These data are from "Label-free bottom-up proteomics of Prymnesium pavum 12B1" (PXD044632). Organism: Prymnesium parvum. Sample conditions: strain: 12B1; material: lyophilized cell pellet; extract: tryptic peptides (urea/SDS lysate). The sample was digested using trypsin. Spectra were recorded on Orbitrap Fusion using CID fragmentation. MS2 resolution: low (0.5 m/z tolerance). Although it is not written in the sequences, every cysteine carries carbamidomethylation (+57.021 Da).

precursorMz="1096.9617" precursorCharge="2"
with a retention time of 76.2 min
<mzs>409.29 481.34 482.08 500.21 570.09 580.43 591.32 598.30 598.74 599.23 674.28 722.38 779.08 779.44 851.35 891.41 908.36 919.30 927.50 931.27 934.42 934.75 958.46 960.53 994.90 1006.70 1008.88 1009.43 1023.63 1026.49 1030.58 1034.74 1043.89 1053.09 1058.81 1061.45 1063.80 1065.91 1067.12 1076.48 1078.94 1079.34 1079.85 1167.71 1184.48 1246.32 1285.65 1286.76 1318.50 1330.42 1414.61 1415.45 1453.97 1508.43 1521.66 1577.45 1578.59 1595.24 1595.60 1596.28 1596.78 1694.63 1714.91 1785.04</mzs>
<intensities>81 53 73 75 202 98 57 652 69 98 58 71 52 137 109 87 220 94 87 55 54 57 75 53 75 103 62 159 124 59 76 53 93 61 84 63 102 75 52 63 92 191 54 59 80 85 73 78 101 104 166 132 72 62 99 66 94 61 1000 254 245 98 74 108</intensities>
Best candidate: YYTAVPSEDGTTEGNQAMTSA, probability 90%
Formula: C91H137N23O38S
Calculated mass: 2191.9216 Da
Mass error: -5.8 ppm
Matched intensity: 45%
Cleavages seen: 8 of 20
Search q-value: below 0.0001
Organism: Prymnesium parvum
Measured neutral mass: 2191.909 Da
Ion assignments: y_4+ (409.29) | y_7+ (722.38) | y_8+ (779.44) | y_9+ (908.36) | y_10+ (1009.43) | y_16+ (1595.60) | y_17+ (1694.63) | b_5+ (598.30) | b_9+ (1026.49) | b_11+ (1184.48) | b_12+ (1285.65) | b_13+ (1414.61) | y_6-NH3+ (591.32) | y_9-NH3+ (891.41) | y_16-NH3+ (1578.59) | b_4-H2O+ (481.34) | b_5-H2O+ (580.43) | b_13+ M+1 (1415.45)